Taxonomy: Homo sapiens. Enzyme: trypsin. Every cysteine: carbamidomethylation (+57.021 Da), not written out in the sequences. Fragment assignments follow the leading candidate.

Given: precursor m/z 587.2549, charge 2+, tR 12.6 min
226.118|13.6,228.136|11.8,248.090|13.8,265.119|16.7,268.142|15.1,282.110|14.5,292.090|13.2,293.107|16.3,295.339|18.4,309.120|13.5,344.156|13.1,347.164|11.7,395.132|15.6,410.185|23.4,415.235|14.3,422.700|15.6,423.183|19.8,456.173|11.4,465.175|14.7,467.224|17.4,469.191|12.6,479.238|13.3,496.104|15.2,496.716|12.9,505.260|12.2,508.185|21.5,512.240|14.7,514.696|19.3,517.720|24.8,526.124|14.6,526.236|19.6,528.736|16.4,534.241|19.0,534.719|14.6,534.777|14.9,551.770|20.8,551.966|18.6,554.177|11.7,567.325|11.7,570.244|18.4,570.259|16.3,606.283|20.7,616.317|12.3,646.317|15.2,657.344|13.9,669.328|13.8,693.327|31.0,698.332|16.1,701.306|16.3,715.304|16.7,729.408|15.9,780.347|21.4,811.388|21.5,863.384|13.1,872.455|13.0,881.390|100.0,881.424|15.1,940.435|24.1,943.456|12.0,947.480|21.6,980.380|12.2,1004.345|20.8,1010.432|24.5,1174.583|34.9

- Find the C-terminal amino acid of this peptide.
  Arginine, i.e. R.

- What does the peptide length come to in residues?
  11 residues in total.

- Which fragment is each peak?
  - 347.16: y3
- 606.28: y6
- 780.35: y8
- 881.39: y9
- 1010.43: y10
- 863.38: y9-18
- 496.72: y10-18^2
- 265.12: a2

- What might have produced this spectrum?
  YETSSTSAGDR, confident, 99%

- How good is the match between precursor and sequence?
  Against the calculated m/z of 587.2546, the error is +0.6 ppm.

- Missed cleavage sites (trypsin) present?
  Count: 0.